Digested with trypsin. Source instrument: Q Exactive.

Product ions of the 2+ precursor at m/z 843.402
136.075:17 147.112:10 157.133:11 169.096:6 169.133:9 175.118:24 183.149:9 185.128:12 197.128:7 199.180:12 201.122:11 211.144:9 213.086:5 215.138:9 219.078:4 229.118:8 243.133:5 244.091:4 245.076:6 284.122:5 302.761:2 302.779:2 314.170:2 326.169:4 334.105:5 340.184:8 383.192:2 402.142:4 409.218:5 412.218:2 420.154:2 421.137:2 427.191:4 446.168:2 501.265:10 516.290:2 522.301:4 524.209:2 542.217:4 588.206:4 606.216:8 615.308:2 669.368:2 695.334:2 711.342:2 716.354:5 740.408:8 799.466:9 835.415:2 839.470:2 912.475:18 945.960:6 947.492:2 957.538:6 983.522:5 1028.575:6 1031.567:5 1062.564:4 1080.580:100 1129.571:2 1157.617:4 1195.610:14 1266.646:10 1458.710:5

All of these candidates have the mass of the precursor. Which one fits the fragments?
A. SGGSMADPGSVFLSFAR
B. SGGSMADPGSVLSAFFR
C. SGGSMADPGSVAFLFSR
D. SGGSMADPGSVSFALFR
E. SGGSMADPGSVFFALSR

Candidate C.

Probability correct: 99%
Identified fragments:
175.118 y1
213.086 internal DP
219.078 internal SM
284.122 internal ADP
402.142 b5-H2O
409.218 y3
412.218 internal PGSVA
420.154 b5
522.301 y4
588.206 b7-H2O
606.216 b7
669.368 y5
740.408 y6
839.470 y7
983.522 y9
1062.564 y10-H2O
1080.580 y10
1195.610 y11
1266.646 y12